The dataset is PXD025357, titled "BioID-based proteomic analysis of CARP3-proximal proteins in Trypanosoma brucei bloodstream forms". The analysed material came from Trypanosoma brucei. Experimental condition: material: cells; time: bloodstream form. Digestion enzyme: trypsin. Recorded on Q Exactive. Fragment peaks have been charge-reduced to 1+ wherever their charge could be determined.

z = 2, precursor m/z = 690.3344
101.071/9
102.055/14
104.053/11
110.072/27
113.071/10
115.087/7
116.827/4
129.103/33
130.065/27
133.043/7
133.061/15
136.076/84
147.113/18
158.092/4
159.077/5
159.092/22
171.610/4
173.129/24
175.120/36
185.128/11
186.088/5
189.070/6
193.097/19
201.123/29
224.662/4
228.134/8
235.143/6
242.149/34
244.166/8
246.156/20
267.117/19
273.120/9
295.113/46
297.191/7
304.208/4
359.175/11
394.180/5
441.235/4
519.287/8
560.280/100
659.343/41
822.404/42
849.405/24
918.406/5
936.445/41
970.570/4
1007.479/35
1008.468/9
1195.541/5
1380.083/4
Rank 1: IAGMASGSADSLSGR
How sure: 99%
Precursor error: +2.3 ppm; Share of listed intensity explained: 22%; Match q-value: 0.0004; From protein: Coatomer subunit delta (Tb08.5H5.420, Q57UJ7); Species: Trypanosoma brucei; Measured neutral mass: 1378.654 Da
Fragment ions:
104.053: imm(M)
158.092: y1-NH3
175.120: y1
185.128: b2
242.149: b3
519.287: y5
849.405: y9
936.445: y10
1007.479: y11
1195.541: y13